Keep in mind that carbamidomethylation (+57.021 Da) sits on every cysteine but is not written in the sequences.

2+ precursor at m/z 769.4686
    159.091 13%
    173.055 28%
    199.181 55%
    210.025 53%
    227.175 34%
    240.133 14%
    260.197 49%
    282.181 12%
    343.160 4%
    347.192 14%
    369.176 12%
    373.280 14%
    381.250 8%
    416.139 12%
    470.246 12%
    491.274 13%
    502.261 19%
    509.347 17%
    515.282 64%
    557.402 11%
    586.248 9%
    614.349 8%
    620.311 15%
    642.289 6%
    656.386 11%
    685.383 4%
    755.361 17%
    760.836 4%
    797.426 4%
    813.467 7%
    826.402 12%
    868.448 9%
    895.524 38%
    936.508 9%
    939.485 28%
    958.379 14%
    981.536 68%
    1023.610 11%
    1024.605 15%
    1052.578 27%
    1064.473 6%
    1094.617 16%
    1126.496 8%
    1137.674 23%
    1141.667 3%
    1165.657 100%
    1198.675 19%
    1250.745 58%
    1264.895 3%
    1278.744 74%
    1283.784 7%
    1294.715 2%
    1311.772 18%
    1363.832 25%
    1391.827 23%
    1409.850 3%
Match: LILGPDRTDIALLK (almost certain)
Formula: C70H124N18O20
Precursor mass error: -0.8 ppm
Intensity explained: 52%
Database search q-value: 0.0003
Protein match: Plasminogen (plg, A0A1S3S8H0)
Protein positions: 651-664
Taxon: Salmo salar
Precursor neutral mass: 1536.923 Da
Fragment matches: {"a2+": 199.18, "b2+": 227.18, "y2+": 260.20, "y3+": 373.28, "internal-ILGP": 381.25, "b9++": 491.27, "y5+": 557.40, "y12++": 656.39, "b9+": 981.54, "b10+": 1094.62, "y10+": 1141.67, "b11+": 1165.66, "y11+": 1198.68, "a12+": 1250.75, "b12+": 1278.74, "y12+": 1311.77, "a13+": 1363.83, "b13+": 1391.83}

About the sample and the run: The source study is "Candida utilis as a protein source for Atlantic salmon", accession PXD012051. The biological source of the sample is Salmo salar. The sample: material: blood plasma. The proteins had been digested by trypsin. Mass spectrometer: Q Exactive.